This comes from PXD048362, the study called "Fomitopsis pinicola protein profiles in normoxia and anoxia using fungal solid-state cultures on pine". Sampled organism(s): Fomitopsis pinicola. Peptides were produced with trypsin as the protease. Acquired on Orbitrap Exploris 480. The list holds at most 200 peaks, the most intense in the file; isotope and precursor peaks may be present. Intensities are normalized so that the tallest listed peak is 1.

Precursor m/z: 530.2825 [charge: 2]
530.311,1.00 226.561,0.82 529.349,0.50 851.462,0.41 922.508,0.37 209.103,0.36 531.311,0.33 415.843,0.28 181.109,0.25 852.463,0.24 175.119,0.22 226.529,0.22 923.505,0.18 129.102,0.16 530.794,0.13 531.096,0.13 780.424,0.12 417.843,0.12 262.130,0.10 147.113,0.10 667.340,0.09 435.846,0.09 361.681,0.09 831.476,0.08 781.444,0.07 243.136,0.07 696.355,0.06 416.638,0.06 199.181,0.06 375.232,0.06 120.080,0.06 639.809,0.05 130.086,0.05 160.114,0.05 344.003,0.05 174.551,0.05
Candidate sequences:
#1 HAALYETVR | 99%
Mods: none | Calculated mass: 1058.5509 Da | Error: -0.4 ppm | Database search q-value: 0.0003 | Protein: Uncharacterized protein (FOMPIDRAFT_130079, S8DZ55) | Position in protein: 578-586
Fragment assignments:
175.12	y1
181.11	a2
209.10	b2
262.13	b3-H2O
375.23	y3
667.34	y5
780.42	y6
851.46	y7
852.46	y7 13C